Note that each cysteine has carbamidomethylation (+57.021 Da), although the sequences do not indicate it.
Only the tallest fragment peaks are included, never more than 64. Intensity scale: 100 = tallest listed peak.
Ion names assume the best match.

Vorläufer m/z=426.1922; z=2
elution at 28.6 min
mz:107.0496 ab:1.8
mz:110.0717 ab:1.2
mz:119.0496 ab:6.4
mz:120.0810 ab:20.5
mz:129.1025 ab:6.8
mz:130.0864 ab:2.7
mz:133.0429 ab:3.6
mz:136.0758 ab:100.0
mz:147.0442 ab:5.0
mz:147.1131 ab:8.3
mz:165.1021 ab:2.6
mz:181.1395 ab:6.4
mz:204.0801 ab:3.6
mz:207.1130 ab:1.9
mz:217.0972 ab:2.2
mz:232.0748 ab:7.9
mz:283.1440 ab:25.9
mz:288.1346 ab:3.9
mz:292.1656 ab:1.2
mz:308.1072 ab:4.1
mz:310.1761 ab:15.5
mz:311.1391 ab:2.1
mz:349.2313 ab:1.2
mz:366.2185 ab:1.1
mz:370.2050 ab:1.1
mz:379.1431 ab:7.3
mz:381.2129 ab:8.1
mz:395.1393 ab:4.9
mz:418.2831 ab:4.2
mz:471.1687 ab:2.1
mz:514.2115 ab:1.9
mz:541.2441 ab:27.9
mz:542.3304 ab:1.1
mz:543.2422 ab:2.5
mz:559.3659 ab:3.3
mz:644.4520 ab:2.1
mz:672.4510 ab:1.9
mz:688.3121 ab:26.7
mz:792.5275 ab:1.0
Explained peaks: y1 at 147.1131, y2 at 310.1761, y3 at 381.2129, y4 at 541.2441, y5 at 688.3121, b2 at 311.1391, b3 at 471.1687, y1-H2O at 129.1025, y1-NH3 at 130.0864, y2-H2O at 292.1656, a2 at 283.1440, internal CA-CO at 204.0801, internal CA at 232.0748, internal FC at 308.1072, internal FCA at 379.1431, internal CAY at 395.1393, Imm-F at 120.0810, Imm-C(cam) at 133.0429, Imm-Y at 136.0758
Rank 1: YFCAYK
Assignment confidence: 0.98
Could also be: -
Mass error: +1.7 ppm; Share of listed intensity explained: 84%; Protein: V-set and transmembrane domain-containing protein 1 (VSTM1, Q6UX27); Measured neutral mass: 850.370 Da

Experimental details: The sample was sourced from Homo sapiens. Experimental condition: extract: whole proteome; method: triplex SILAC (light/medium/heavy), basic reversed-phase fractionation, Q Exactive; silac mix: light DMSO, medium lenalidomide 1 uM, heavy lenalidomide 10 uM; fraction: 04. The enzyme used for digestion was trypsin. Dissociation method: HCD.